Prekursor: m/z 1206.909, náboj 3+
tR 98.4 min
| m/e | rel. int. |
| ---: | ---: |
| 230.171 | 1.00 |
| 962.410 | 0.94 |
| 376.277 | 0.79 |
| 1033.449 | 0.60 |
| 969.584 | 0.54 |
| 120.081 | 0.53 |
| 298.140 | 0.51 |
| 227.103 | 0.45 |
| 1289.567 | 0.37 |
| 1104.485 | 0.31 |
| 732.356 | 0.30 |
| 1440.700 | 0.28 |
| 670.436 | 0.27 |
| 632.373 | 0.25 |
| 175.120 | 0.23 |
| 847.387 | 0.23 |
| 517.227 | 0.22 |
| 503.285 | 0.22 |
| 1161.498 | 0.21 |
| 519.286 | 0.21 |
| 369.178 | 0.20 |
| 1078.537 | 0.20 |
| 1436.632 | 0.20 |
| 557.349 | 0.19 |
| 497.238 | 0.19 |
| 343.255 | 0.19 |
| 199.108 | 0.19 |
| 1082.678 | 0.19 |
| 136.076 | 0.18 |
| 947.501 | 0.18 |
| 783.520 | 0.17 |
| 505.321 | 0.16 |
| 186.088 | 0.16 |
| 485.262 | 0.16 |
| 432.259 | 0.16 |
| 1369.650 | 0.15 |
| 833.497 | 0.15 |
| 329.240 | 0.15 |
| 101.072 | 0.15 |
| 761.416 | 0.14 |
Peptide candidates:
#1 (tmt)-LC(cam)GGDDDAAGQFFPEAAQVAYQMWELSAVSR (prob. 0.99)
Formula: C156[13C]4H237N40[15N]O51S2
Calculated mass: 3617.6758 Da
Intensity explained: 75%
Bonds covered: 19 of 30
Observed mass: 3617.705 Da
Assignments: {"whole tag": 230.171, "b7": 962.410, "b8": 1033.449, "immonium F": 120.081, "PEA internal": 298.140, "PE internal": 227.103, "b11": 1289.567, "b9": 1104.485, "b5": 732.356, "y12": 1440.700, "y6": 632.373, "y1": 175.120, "b6": 847.387, "b2": 503.285, "b10": 1161.498, "y5": 519.286, "PEAA internal": 369.178, "y9": 1078.537, "b12": 1436.632, "PEAAQ internal": 497.238, "b1": 343.255, "PE-CO internal": 199.108, "immonium Y": 136.076, "y8": 947.501, "GQ internal": 186.088, "y4": 432.259, "y11": 1369.650, "immonium Q": 101.072, "y7": 761.416}

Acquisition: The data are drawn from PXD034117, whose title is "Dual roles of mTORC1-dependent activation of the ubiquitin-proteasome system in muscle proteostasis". The sample was obtained from Mus musculus. Recorded for this sample: material: skeletal muscle. Protease: trypsin. MS used: Q Exactive HF.